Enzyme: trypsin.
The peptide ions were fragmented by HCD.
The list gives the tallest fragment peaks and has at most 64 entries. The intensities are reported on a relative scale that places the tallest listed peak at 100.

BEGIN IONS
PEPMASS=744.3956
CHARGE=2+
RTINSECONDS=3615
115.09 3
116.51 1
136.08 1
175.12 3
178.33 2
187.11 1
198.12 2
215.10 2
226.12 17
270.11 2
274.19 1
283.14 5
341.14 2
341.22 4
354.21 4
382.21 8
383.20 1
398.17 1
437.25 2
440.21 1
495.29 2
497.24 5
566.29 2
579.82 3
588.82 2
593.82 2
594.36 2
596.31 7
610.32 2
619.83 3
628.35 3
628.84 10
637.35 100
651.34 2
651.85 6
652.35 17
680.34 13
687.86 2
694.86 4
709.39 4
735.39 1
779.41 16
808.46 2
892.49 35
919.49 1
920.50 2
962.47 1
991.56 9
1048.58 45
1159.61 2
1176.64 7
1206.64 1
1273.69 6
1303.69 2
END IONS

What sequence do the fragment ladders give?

The precursor m/z of 744.3956 at charge 2+ translates to a neutral mass of 1486.777 Da.

y ions in order from the C-terminus, measured from water plus a proton (19.018):
y1 175.12: +156.10 = R
y2 274.19: +99.07 = V
y3 437.25: +163.06 = Y
y4 566.29: +129.04 = E
y5 680.34: +114.05 = N
y6 779.41: +99.07 = V
y7 892.49: +113.08 = L/I
y8 991.56: +99.07 = V
y9 1048.58: +57.02 = G
y10 1176.64: +128.06 = Q
y11 1273.69: +97.05 = P
Step from the final y ion to the whole peptide (MH+): 214.09 = possibly D + V (order not shown)

Stepping through the b ions from the N-terminus, beginning from a proton (1.007):
b2 215.10: +214.09 = possibly D + V (order not shown)
b4 440.21: +225.11 = possibly P + Q (order not shown)
b5 497.24: +57.03 = G
b6 596.31: +99.07 = V
b7 709.39: +113.08 = L/I
b8 808.46: +99.07 = V

What the steps support is [214.09 Da]PQGVLVNEYVR; they leave the rest open. Read L as L or I.

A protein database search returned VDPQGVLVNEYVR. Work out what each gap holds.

Gap 214.09 -> VD (214.095)
Peptide mass: 1486.778 Da (calculated).

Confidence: 99%
Peaks accounted for: immonium Y at 136.08, y1 at 175.12, a2 at 187.11, internal PQ-CO at 198.12, b2 at 215.10, internal PQ at 226.12, y2 at 274.19, internal PQG at 283.14, internal DPQ at 341.14, internal PQGV at 382.21, internal DPQG at 398.17, y3 at 437.25, b4 at 440.21, internal PQGVL at 495.29, b5 at 497.24, y4 at 566.29, y10-H2O++ at 579.82, y10++ at 588.82, internal PQGVLV at 594.36, b6 at 596.31, y11-H2O++ at 628.35, y11-NH3++ at 628.84, y11++ at 637.35, y5 at 680.34, y12++ at 694.86, b7 at 709.39, prec-H2O++ at 735.39, y6 at 779.41, b8 at 808.46, y7 at 892.49, y8 at 991.56, y9 at 1048.58, y10-NH3 at 1159.61, y10 at 1176.64, y11 at 1273.69